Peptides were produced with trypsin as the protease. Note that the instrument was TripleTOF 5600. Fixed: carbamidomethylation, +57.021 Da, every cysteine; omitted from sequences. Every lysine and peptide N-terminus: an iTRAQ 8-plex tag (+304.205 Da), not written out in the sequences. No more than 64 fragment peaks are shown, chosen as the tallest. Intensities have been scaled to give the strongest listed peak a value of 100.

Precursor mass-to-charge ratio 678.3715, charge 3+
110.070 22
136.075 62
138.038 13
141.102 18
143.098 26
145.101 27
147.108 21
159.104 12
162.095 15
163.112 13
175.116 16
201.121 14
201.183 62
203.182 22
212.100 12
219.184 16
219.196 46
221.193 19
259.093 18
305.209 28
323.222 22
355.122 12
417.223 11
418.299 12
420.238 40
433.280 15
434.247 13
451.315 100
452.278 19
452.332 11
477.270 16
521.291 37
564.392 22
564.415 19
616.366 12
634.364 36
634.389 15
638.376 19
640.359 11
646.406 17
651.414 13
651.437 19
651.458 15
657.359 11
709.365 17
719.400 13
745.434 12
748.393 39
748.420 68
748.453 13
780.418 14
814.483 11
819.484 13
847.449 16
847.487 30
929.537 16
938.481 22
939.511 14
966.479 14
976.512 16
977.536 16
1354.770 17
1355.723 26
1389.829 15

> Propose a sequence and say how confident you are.
DTINVEQDYSLK
Confidence: very high

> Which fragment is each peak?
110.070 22 unknown
136.075 62 immonium Y
138.038 13 unknown
141.102 18 unknown
143.098 26 unknown
145.101 27 unknown
147.108 21 unknown
159.104 12 unknown
162.095 15 unknown
163.112 13 unknown
175.116 16 unknown
201.121 14 unknown
201.183 62 unknown
203.182 22 unknown
212.100 12 unknown
219.184 16 unknown
219.196 46 unknown
221.193 19 unknown
259.093 18 unknown
305.209 28 intact tag
323.222 22 unknown
355.122 12 unknown
417.223 11 unknown
418.299 12 unknown
420.238 40 b1
433.280 15 unknown
434.247 13 unknown
451.315 100 y1
452.278 19 unknown
452.332 11 unknown
477.270 16 unknown
521.291 37 b2
564.392 22 y2
564.415 19 unknown
616.366 12 b3-H2O
634.364 36 b3
634.389 15 unknown
638.376 19 unknown
640.359 11 unknown
646.406 17 unknown
651.414 13 unknown
651.437 19 y3
651.458 15 unknown
657.359 11 unknown
709.365 17 unknown
719.400 13 unknown
745.434 12 unknown
748.393 39 y10-NH3²⁺
748.420 68 b4
748.453 13 unknown
780.418 14 unknown
814.483 11 y4
819.484 13 a5
847.449 16 unknown
847.487 30 b5
929.537 16 y5
938.481 22 unknown
939.511 14 unknown
966.479 14 unknown
976.512 16 b6
977.536 16 unknown
1354.770 17 unknown
1355.723 26 unknown
1389.829 15 unknown

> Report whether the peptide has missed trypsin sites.
It has none.

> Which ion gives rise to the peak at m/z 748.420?
m/z 748.420 is identified as b4, representing the first 4 residues (DTIN), charge 1+.